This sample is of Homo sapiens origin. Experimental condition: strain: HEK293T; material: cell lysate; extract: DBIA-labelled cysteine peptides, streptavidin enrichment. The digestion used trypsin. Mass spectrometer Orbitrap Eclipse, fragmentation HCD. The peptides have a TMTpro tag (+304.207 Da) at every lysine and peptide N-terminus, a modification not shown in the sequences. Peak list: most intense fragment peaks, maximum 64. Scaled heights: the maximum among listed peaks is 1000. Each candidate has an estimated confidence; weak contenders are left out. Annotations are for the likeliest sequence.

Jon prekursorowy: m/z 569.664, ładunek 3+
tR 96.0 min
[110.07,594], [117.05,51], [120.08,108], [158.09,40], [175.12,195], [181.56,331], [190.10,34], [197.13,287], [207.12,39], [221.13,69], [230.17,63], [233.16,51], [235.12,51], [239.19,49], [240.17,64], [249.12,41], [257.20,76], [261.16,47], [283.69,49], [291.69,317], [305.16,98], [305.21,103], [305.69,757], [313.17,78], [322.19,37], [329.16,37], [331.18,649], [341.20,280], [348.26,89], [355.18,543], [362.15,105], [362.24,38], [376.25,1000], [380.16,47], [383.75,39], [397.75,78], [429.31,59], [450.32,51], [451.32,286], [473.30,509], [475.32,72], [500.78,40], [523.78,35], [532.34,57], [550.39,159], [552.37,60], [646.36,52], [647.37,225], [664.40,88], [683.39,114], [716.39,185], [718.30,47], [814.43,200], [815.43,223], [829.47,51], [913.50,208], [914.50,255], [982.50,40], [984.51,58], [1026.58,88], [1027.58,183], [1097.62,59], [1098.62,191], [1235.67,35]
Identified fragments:
* 175.12 = y1
* 322.19 = y2
* 683.39 = y5
* 814.43 = y6
* 913.50 = y7
* 1026.58 = y8
* 1097.62 = y9
* 376.25 = b1
* 473.30 = b2
* 305.69 = b3++
* 341.20 = b4++
* 397.75 = b5++
* 158.09 = y1-NH3
* 305.16 = y2-NH3
* 348.26 = a1
* 207.12 = internal-PH-CO
* 221.13 = internal-TF-CO
* 233.16 = internal-FL-CO
* 235.12 = internal-PH
* 249.12 = internal-TF
* 261.16 = internal-FL
* 362.15 = internal-MTF-H2O
* 380.16 = internal-MTF
* 110.07 = immonium H
* 120.08 = immonium F
* 305.21 = whole tag
First choice: APHALVMTFLFR (confidence 99%)
Mods: only the fixed ones
Chemical formula: C75[13C]7H128N18[15N]2O17S
Calculated monoisotopic mass: 1705.9663 Da
Share of listed intensity explained: 49%
Protein's organism: Homo sapiens
Observed mass: 1705.970 Da
Order not shown by the fragments: T8-L10